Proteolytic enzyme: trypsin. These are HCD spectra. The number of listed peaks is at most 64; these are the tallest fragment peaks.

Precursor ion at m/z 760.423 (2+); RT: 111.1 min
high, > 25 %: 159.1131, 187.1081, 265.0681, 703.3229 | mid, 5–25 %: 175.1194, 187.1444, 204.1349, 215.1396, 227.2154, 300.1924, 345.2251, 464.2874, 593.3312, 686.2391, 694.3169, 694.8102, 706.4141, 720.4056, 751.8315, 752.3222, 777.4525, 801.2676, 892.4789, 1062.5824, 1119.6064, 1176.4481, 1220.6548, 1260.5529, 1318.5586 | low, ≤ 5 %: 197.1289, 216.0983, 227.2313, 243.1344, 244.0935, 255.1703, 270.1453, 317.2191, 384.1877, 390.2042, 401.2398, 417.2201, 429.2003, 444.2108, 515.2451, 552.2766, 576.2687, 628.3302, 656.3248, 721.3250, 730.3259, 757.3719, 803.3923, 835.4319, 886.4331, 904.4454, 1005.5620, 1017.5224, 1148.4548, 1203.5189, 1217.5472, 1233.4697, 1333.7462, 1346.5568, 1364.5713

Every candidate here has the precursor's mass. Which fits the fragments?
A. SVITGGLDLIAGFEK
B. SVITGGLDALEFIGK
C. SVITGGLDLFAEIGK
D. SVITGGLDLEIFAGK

Candidate B.

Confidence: 99%
Ion assignments: 204.1349 is y(2) | 317.2191 is y(3) | 464.2874 is y(4) | 593.3312 is y(5) | 706.4141 is y(6) | 777.4525 is y(7) | 892.4789 is y(8) | 1005.5620 is y(9) | 1062.5824 is y(10) | 1119.6064 is y(11) | 1220.6548 is y(12) | 1333.7462 is y(13) | 187.1081 is b(2) | 300.1924 is b(3) | 401.2398 is b(4) | 159.1131 is a(2) | 216.0983 is internal TGG | 390.2042 is internal LEF | 429.2003 is internal DALE